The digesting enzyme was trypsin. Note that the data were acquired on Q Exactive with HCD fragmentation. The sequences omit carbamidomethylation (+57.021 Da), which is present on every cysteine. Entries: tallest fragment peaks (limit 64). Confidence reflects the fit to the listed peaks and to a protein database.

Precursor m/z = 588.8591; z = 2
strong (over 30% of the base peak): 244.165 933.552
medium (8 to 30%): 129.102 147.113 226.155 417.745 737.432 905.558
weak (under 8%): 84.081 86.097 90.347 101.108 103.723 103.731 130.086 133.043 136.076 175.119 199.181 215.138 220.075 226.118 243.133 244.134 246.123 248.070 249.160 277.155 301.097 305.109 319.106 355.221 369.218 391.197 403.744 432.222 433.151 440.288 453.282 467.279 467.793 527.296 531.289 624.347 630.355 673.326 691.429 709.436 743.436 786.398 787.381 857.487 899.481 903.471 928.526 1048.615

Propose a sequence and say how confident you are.
1. LEQRPIPVPK	0.99

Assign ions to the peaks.
immonium K-NH3	84.081
immonium L/I	86.097
immonium K	101.108
y1-H2O	129.102
y1-NH3	130.086
y1	147.113
a2	215.138
y2-H2O	226.155
b2	243.133
y2	244.165
b6++	369.218
b7++	417.745
y4	440.288
b8++	467.279
y8++	467.793
b4	527.296
b5	624.347
a6	709.436
b6	737.432
a8	905.558
b8	933.552

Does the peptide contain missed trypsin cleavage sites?
None present.